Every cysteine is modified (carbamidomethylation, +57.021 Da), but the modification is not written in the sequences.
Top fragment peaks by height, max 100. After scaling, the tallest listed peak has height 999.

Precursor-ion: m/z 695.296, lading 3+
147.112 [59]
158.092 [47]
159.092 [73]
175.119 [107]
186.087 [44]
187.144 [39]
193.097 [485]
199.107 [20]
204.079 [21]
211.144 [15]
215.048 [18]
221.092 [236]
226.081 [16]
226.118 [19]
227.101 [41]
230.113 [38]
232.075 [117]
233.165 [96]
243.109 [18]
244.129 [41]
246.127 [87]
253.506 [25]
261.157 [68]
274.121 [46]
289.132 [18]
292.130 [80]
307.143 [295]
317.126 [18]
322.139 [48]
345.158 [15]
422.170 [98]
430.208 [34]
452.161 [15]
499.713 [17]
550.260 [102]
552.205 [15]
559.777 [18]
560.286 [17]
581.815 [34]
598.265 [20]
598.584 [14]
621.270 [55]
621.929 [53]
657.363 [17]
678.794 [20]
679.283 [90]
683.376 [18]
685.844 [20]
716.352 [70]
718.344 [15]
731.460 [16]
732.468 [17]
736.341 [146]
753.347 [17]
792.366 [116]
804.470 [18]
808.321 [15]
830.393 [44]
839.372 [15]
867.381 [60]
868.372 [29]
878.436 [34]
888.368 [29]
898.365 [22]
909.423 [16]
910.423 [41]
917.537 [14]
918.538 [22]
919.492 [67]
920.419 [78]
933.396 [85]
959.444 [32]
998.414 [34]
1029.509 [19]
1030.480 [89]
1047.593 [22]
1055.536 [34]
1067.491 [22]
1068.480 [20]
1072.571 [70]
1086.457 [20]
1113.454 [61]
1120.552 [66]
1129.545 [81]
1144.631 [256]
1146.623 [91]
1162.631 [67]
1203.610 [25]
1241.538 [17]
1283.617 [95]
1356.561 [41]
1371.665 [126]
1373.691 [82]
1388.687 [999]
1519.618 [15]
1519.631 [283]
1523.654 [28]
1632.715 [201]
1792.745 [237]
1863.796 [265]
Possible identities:
- GYACIYDKDMMWKDCK, secure
Share of listed intensity explained: 45%
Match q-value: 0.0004
Source protein: ShKT domain-containing protein (NEMVEDRAFT_v1g238243, A7RH73)
Protein's organism: Nematostella vectensis
Residues the ladder does not order: G1-Y2
Identified fragments: {"y1": 147.11, "Imm-W": 159.09, "a2": 193.10, "AC-CO internal": 204.08, "b2": 221.09, "AC internal": 232.08, "DK internal": 244.13, "b3-H2O": 274.12, "y2-H2O": 289.13, "b3": 292.13, "y2": 307.14, "ACI internal": 345.16, "y3": 422.17, "WKD internal": 430.21, "b4": 452.16, "y7 2+": 499.71, "y4": 550.26, "y9 2+": 621.27, "y14 3+": 621.93, "y10 2+": 678.79, "y5-H2O": 718.34, "y5": 736.34, "y6": 867.38, "y13-NH3 2+": 888.37, "y7": 998.41, "b9": 1086.46, "y8": 1113.45, "y9": 1241.54, "y10": 1356.56, "y11": 1519.63, "y12": 1632.72, "y13": 1792.75, "y14": 1863.80}

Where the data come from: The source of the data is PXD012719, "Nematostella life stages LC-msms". Biological source: Nematostella vectensis. Enzyme used for proteolysis: trypsin. Run on Q Exactive. Fragment peaks have been charge-reduced to 1+ wherever their charge could be determined.